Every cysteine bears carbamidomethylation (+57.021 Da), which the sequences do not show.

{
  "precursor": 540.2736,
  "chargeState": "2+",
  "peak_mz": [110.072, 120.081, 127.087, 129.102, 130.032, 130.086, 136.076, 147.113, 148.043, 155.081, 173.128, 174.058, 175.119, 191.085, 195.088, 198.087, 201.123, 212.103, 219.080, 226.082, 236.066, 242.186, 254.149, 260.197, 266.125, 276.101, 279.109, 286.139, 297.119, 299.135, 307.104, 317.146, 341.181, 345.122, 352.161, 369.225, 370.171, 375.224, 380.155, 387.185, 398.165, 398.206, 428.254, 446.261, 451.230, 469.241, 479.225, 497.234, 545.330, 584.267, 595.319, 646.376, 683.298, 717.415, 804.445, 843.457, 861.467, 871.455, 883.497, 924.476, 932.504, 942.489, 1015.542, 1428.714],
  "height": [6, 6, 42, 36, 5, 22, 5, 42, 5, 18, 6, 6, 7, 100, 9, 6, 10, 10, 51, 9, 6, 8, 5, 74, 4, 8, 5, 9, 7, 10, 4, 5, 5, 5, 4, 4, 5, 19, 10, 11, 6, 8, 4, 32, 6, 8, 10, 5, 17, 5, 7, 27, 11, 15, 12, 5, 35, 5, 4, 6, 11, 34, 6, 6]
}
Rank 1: M[Oxidation]AGSATVADLK (confidence 0.99)
Mods: oxidation on M1
Chemical formula: C44H78N12O17S
Calculated monoisotopic mass: 1078.5329 Da
Matched intensity: 68%
Order not fixed by the main ion series: none
Annotated peaks: y1 147.113; y2 260.197; y3 375.224; y4 446.261; y5 545.330; y6 646.376; y7 717.415; y8 804.445; y9 861.467; y10 932.504; b2 219.080; b3 276.101; y1-18 129.102; y1-17 130.086; y2-18 242.186; y4-18 428.254; y9-18 843.457; b2-64 155.081; b3-64 212.103; b4-64 299.135; b4-18 345.122; b5-64 370.171; a2 191.085; internal TV-28 173.128; internal TV 201.123; internal VAD 286.139; internal GSAT 317.146; internal TVAD 387.185

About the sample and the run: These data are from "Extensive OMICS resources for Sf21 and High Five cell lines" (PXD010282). Species in the dataset: Spodoptera frugiperda and Trichoplusia ni. Experimental condition: strain: Sf21; material: cells; extract: tryptic peptides, high pH reversed-phase prefractionated; method: MaxQuant Andromeda peak list, HCD FTMS. Digested with trypsin. Processing: isotope clusters collapsed and converted to charge 1; other peaks left as measured.